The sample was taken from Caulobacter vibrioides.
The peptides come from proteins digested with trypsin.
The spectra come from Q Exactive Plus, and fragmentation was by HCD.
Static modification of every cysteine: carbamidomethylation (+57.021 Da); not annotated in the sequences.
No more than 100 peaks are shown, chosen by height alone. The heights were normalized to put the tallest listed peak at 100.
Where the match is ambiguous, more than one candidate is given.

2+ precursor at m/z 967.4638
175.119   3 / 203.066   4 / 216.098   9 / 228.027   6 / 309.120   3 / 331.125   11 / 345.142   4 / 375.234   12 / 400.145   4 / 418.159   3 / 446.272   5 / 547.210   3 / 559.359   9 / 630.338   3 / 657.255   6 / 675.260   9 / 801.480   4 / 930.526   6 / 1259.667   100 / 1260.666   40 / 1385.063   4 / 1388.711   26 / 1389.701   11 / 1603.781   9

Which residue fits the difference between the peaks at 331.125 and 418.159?
The step is 87.034; serine (S) has residue mass 87.032 and matches it.

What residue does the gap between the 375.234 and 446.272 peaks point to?
Gap of 71.038 observed, consistent with residue mass 71.037 for alanine (A).

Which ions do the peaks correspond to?
175.12,y1 +R
375.23,y3 +SI
446.27,y4 +A
559.36,y5 +L
801.48,y7 +EI
930.53,y8 +E
1259.67,y11 +PTM
630.34,y11 2+
1388.71,y12 +E
203.07,b2 +SD
331.13,b3 +Q
418.16,b4 +S
675.26,b6 +QE
400.15,b4-H2O
657.26,b6-H2O
216.10,internal QS
345.14,internal SQE
1260.67,y11 isotope

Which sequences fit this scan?
SDQSQEPTMEEILASIR (0.99)